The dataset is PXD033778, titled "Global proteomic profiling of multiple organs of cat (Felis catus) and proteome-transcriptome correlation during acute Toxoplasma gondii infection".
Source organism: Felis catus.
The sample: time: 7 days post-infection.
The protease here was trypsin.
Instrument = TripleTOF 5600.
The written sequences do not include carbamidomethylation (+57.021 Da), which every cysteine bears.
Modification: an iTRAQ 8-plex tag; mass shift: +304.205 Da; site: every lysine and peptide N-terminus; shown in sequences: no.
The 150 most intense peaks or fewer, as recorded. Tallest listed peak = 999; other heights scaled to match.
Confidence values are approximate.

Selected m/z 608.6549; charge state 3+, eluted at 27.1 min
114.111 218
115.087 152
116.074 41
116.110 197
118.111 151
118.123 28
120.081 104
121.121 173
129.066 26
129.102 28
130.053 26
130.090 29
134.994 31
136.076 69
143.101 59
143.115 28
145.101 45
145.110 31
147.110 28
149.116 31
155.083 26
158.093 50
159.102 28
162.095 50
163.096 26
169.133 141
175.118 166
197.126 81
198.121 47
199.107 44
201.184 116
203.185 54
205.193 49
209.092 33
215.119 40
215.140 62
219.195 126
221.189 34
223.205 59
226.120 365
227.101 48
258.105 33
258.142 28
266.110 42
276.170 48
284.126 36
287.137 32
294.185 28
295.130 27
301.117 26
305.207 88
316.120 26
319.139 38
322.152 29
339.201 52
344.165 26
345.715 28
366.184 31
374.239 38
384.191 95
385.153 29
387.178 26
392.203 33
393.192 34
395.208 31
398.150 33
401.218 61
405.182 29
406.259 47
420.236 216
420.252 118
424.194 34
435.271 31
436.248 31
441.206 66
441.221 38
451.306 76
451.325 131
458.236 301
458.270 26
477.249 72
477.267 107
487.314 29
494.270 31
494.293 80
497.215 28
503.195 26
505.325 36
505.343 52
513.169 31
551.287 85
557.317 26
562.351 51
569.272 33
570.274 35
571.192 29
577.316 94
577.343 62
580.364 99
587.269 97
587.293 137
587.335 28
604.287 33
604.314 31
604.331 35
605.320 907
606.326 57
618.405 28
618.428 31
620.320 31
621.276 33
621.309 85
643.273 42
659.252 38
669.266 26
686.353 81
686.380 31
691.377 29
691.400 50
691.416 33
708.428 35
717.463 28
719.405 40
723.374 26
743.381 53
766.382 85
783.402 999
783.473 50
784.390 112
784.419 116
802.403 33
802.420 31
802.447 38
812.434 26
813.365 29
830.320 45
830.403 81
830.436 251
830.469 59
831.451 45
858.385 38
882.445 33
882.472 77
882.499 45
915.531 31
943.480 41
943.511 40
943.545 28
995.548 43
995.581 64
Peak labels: 175.118 y1, 401.218 y3, 458.236 y4, 587.269 y5, 686.353 y6, 783.402 y7, 392.203 y7^2+, 882.472 y8, 995.548 y9, 604.331 b3, 158.093 y1-17, 287.137 y2-17, 384.191 y3-17, 441.206 y4-17, 569.272 y5-18, 766.382 y7-17, 458.270 b2-18, 812.434 b5-17, 284.126 internal EGP, 339.201 internal PQL, 114.111 reporter, 116.110 reporter, 118.111 reporter, 121.121 reporter
What it could be:
- NGQPQLVPVEGPER (confidence 90%)
PTMs: only the fixed ones
Elemental formula: C72[13C]7H130N23[15N]O25
Share of listed intensity explained: 29%
Bond coverage: 9 of 13
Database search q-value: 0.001
Protein: Tenascin XB (TNXB, A0ABI7YZP1)
Organism: Felis catus
Order not fixed by the main ion series: N1-Q3, P4-Q5, P12-E13